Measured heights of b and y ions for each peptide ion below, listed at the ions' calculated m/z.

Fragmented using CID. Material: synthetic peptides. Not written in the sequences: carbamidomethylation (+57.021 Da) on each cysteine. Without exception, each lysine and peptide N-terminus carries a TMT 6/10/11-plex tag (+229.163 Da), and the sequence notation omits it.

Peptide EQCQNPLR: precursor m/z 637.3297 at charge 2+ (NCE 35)
359.21=240 <b1+>
385.26=160 <y3+>
487.27=210 <b2+>
499.30=90 <y4+>
627.36=80 <y5+>
647.30=120 <b3+>
775.36=250 <b4+>
787.39=140 <y6+>
889.40=999 <b5+>
915.45=370 <y7+>
986.46=90 <b6+>
1099.54=340 <b7+>

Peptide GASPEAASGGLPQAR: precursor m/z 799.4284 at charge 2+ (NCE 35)
246.16=10 <y2+>
287.19=160 <b1+>
358.23=300 <b2+>
445.26=519 <b3+>
471.27=310 <y4+>
542.31=20 <b4+>
584.35=40 <y5+>
641.37=70 <y6+>
671.36=519 <b5+>
698.39=170 <y7+>
742.39=280 <b6+>
785.43=290 <y8+>
813.43=200 <b7+>
856.46=240 <y9+>
900.46=120 <b8+>
927.50=589 <y10+>
957.48=70 <b9+>
1014.51=320 <b10+>
1056.54=70 <y11+>
1127.59=779 <b11+>
1153.60=999 <y12+>
1240.63=350 <y13+>
1311.67=110 <y14+>
1352.70=60 <b13+>
1423.74=130 <b14+>

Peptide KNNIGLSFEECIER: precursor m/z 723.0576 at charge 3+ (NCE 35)
294.22=62 <b1++>
304.16=37 <y2+>
351.24=111 <b2++>
408.26=801 <b3++>
417.25=37 <y3+>
464.80=592 <b4++>
493.31=999 <b5++>
549.86=715 <b6++>
577.28=444 <y4+>
587.43=99 <b1+>
591.78=25 <y9++>
593.37=863 <b7++>
620.29=25 <y10++>
666.91=247 <b8++>
676.83=12 <y11++>
701.47=185 <b2+>
706.32=469 <y5+>
731.43=579 <b9++>
733.85=12 <y12++>
790.87=12 <y13++>
795.95=950 <b10++>
815.51=136 <b3+>
835.36=296 <y6+>
875.96=654 <b11++>
928.60=99 <b4+>
932.51=197 <b12++>
982.43=382 <y7+>
985.62=111 <b5+>
997.03=506 <b13++>
1069.46=703 <y8+>
1098.70=74 <b6+>
1182.55=160 <y9+>
1185.74=49 <b7+>
1239.57=691 <y10+>
1352.65=86 <y11+>
1466.69=37 <y12+>
1580.74=49 <y13+>

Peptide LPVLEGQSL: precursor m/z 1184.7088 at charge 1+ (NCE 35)
343.25=140 <b1+>
440.31=60 <b2+>
533.26=30 <y5+>
539.38=390 <b3+>
646.34=80 <y6+>
652.46=450 <b4+>
781.50=969 <b5+>
838.52=300 <b6+>
842.46=919 <y8+>
966.58=999 <b7+>
1053.61=629 <b8+>

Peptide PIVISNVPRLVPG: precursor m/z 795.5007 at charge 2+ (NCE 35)
440.31=140 <b2+>
539.38=200 <b3+>
541.35=20 <y5+>
603.38=170 <b9++>
632.39=10 <y12++>
638.40=130 <y6+>
652.46=150 <b4+>
659.92=260 <b10++>
709.46=999 <b11++>
737.47=60 <y7+>
739.49=90 <b5+>
757.98=430 <b12++>
851.51=90 <y8+>
853.53=90 <b6+>
938.54=180 <y9+>
952.60=160 <b7+>
1051.63=170 <y10+>
1150.69=100 <y11+>
1263.78=40 <y12+>
1417.91=50 <b11+>

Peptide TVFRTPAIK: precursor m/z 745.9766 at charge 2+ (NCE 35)
329.23=20 <y4++>
331.22=200 <b1+>
376.28=999 <y1+>
430.29=210 <b2+>
457.80=20 <y6++>
489.36=300 <y2+>
501.80=140 <b7++>
531.34=80 <y7++>
558.34=260 <b8++>
560.40=90 <y3+>
577.35=170 <b3+>
580.87=60 <y8++>
657.45=969 <y4+>
733.46=330 <b4+>
758.50=480 <y5+>
834.50=220 <b5+>
914.60=140 <y6+>
931.56=20 <b6+>
1002.59=230 <b7+>
1061.67=210 <y7+>
1115.68=699 <b8+>
1160.74=210 <y8+>